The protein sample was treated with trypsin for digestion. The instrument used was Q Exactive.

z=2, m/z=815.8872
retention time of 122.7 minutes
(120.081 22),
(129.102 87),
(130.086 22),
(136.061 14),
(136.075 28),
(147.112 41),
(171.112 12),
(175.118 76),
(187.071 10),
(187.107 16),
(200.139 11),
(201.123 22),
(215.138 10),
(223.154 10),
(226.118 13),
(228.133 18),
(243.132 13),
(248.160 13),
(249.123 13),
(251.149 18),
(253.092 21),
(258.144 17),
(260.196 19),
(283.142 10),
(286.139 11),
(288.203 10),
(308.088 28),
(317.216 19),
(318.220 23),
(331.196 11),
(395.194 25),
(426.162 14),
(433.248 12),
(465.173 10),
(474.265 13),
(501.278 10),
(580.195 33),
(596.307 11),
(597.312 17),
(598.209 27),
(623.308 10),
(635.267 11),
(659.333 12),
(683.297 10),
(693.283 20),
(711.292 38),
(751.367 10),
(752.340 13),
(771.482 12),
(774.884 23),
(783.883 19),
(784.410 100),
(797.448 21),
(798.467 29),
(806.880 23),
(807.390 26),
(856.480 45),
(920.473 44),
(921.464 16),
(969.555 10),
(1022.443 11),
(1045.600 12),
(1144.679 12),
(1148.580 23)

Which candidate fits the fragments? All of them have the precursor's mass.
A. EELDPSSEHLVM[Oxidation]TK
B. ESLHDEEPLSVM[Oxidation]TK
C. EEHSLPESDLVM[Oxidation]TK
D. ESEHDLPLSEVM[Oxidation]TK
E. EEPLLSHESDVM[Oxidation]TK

Option: D; peptide: ESEHDLPLSEVM[Oxidation]TK.

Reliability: firm, 99%
Annotated peaks: y1 +K 147.112; y2 +T 248.160; y3 +M[Oxidation] 395.194; y5 +EV 623.308; y8 +PLS 920.473; y10 +DL 1148.580; y13^2 +SEH 751.367; b5 598.209; b6 +L 711.292; y1-H2O 129.102; y1-NH3 130.086; y3-CH4SO 331.196; y8-CH4SO 856.480; y9-CH4SO 969.555; b4-H2O 465.173; b5-H2O 580.195; b6-H2O 693.283; b12-H2O^2 683.297; parent-CH4SO^2 783.883; parent-H2O^2 806.880